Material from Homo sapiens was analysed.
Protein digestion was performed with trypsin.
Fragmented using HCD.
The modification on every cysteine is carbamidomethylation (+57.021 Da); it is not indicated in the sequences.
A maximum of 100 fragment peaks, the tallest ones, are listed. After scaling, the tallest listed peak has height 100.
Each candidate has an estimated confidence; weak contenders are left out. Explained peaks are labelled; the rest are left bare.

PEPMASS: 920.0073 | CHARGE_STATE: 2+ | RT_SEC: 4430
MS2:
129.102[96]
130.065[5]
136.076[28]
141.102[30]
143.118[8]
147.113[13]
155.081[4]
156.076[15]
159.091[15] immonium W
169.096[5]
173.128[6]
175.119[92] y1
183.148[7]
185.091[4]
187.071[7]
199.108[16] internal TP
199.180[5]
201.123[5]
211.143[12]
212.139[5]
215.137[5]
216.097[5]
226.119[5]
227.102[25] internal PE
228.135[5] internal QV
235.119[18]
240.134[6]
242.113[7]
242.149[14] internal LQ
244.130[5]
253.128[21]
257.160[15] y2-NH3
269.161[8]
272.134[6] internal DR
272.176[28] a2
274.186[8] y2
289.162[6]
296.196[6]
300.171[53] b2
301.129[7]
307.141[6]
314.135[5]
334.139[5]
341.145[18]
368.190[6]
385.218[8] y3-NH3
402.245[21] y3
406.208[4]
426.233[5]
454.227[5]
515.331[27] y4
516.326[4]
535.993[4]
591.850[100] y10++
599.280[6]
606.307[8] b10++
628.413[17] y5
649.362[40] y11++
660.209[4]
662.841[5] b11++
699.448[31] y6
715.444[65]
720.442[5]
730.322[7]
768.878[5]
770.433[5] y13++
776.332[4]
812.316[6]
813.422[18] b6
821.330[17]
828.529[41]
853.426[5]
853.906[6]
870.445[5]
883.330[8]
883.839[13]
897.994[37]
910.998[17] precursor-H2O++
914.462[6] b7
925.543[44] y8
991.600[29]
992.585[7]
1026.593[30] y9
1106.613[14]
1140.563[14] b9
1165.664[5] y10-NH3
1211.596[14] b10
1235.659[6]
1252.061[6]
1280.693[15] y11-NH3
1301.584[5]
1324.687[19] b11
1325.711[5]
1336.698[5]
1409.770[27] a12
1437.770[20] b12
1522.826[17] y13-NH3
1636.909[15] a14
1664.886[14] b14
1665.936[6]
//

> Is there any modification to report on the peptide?
No.

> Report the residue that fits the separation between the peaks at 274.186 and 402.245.
The match is glutamine (Q): gap 128.059, residue mass 128.059.

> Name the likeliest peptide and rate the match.
LWLEDRTPEALLQVR (confidence 0.99)

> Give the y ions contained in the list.
y1, y2, y3, y4, y5, y6, y8, y9, y10, y11 and y13.

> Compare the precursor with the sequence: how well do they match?
Referenced to the computed m/z of 920.0098, the error is -2.7 ppm.

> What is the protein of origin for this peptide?
Platelet glycoprotein IX (GP9, P14770), residues 98 to 112.

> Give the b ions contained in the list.
b2, b6, b7, b9, b10, b11, b12 and b14.